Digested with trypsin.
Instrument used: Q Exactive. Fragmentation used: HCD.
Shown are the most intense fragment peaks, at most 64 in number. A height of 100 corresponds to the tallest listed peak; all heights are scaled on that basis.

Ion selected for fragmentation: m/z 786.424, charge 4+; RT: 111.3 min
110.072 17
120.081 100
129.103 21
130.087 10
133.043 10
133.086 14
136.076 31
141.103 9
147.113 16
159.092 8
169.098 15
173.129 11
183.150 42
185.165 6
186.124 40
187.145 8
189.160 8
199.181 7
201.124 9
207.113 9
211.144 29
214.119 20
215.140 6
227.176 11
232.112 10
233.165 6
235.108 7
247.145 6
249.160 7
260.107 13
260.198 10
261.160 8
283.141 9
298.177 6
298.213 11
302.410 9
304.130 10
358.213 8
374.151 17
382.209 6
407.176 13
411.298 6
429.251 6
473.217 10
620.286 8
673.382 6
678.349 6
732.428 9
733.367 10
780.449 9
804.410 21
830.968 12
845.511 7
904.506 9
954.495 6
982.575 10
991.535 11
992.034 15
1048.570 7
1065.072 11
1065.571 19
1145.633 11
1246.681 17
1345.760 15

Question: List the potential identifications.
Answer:
#1 NVC(+57.02)VFLAPLFSSFTTIVTYHLTK(+114.04)ELK | 0.99

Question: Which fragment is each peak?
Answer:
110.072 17 Imm-H
120.081 100 Imm-F
129.103 21 y(1)-H2O
130.087 10 y(1)-NH3
133.043 10 Imm-C(cam)
133.086 14 ?
136.076 31 Imm-Y
141.103 9 int(AP-CO)
147.113 16 y(1)
159.092 8 ?
169.098 15 int(AP)
173.129 11 int(VT-CO)
183.150 42 int(PL-CO)
185.165 6 ?
186.124 40 a(2)
187.145 8 int(TI-CO)
189.160 8 ?
199.181 7 ?
201.124 9 int(VT)
207.113 9 int(FS-CO)
211.144 29 int(PL)
214.119 20 b(2)
215.140 6 int(TI)
227.176 11 ?
232.112 10 int(VC(+57.02)-CO)
233.165 6 int(FL-CO)
235.108 7 int(FS)
247.145 6 int(VF)
249.160 7 ?
260.107 13 int(VC(+57.02))
260.198 10 y(2)
261.160 8 int(FL)
283.141 9 ?
298.177 6 ?
298.213 11 ?
302.410 9 ?
304.130 10 ?
358.213 8 int(PLF)
374.151 17 b(3)
382.209 6 ?
407.176 13 int(C(+57.02)VF)
411.298 6 ?
429.251 6 int(FLAP)
473.217 10 b(4)
620.286 8 b(5)
673.382 6 y(10) 2+
678.349 6 ?
732.428 9 y(5)
733.367 10 b(6)
780.449 9 y(12) 2+
804.410 21 b(7)
830.968 12 y(13) 2+
845.511 7 y(6)
904.506 9 y(14) 2+
954.495 6 ?
982.575 10 y(7)
991.535 11 y(16) 2+
992.034 15 y(16) 2+ isotope
1048.570 7 ?
1065.072 11 y(17) 2+
1065.571 19 y(17) 2+ isotope
1145.633 11 y(8)
1246.681 17 y(9)
1345.760 15 y(10)

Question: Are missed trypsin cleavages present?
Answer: No.

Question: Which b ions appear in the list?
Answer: b2, b3, b4, b5, b6 and b7.

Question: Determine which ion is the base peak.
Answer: The peak at m/z 120.081 is Imm-F: the immonium ion of phenylalanine.